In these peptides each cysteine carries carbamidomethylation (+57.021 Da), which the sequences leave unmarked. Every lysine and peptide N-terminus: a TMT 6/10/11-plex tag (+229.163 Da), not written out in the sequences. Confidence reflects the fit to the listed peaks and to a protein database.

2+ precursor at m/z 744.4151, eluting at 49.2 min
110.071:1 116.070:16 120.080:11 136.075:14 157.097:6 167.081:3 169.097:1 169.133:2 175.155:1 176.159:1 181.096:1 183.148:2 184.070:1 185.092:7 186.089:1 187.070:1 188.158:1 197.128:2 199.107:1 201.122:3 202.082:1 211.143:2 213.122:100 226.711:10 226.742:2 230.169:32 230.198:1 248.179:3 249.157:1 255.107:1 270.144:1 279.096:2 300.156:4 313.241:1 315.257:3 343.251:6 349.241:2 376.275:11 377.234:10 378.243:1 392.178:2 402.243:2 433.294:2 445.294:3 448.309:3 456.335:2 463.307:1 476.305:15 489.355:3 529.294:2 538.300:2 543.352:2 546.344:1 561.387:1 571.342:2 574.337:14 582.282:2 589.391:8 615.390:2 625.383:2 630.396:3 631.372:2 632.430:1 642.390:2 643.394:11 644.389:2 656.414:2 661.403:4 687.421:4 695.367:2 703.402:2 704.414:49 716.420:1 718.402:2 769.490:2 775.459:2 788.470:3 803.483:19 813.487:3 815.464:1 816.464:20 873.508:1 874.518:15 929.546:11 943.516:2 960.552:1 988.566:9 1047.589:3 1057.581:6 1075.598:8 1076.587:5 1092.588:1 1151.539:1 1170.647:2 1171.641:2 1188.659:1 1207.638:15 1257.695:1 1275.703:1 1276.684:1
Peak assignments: 213.122 y2, 704.414 b4, 230.169 tag ion, 803.483 b5, 116.070 y1, 874.518 b6, 476.305 b2, 120.080 immonium F, 377.234 b1, 988.566 b7, 589.391 b3, 1075.598 b8, 185.092 internal SP, 157.097 internal SP-CO, 1057.581 b8-H2O, 1076.587 b8 iso1, 300.156 y3, 1047.589 a8, 167.081 internal SP-H2O, 201.122 internal SL, 448.309 a2, 349.241 a1, 1171.641 b9-NH3, 1170.647 b9-H2O, 1257.695 b10-H2O, 1275.703 b10, 378.243 b1 iso1, 561.387 a3, 186.089 internal AN, 184.070 internal NS-H2O, 1188.659 b9, 202.082 internal NS
Peptide: FVIDVANSLSPP
Certainty: 0.99
Modified residues: only the fixed ones; Elemental formula: C66[13C]4H111N14[15N]O20; Precursor error: -5.2 ppm; Matched intensity: 61%; Cleavages seen: 11 of 11; Measured neutral mass: 1486.816 Da

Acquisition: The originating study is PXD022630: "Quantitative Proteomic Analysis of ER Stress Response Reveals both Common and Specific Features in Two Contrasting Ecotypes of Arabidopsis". The material is from Arabidopsis thaliana. Recorded for this sample: material: whole seedlings. The peptides result from digestion with trypsin. Instrument used: Q Exactive. Fragmentation used: HCD.